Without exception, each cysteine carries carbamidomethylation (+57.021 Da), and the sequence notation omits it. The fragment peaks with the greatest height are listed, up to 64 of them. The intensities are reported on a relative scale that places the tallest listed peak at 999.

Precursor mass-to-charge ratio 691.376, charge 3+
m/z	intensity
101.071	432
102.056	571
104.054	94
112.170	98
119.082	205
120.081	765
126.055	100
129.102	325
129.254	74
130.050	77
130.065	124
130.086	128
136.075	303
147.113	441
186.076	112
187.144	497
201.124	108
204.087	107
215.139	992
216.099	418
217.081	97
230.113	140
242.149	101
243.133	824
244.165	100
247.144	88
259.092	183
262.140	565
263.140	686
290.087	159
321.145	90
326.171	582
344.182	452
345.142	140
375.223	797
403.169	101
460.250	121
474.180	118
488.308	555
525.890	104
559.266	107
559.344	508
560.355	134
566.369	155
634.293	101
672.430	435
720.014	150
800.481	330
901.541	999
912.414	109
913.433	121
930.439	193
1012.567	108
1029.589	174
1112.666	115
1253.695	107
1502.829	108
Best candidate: IETISQEELQTQLAILDK 99%
PTMs: none
Formula: C90H154N22O33
Calculated monoisotopic mass: 2071.1049 Da
Bonds covered: 12 of 17
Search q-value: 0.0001
Measured neutral mass: 2071.106 Da
Order taken from the database: I1-E2, I4-E8
Assignments:
y1	147.11
y2	262.14
y3	375.22
y4	488.31
y5	559.34
y6	672.43
y7	800.48
y8	901.54
y9	1029.59
b2	243.13
b3	344.18
b8	930.44
y1-H2O	129.10
y1-NH3	130.09
y9-NH3	1012.57
y11-H2O	1253.70
b3-H2O	326.17
a2	215.14
internal-IS	201.12
internal-SQ	216.10
internal-QT	230.11
internal-LQ	242.15
internal-EE	259.09
internal-SQE	345.14
internal-SQEE	474.18
Imm-Q	101.07
Imm-E	102.06

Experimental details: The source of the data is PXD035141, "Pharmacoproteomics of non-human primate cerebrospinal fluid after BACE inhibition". The analysed material came from Macaca mulatta. Sample conditions: material: cerebrospinal fluid. For digestion, trypsin was used. Acquired on Q Exactive with HCD.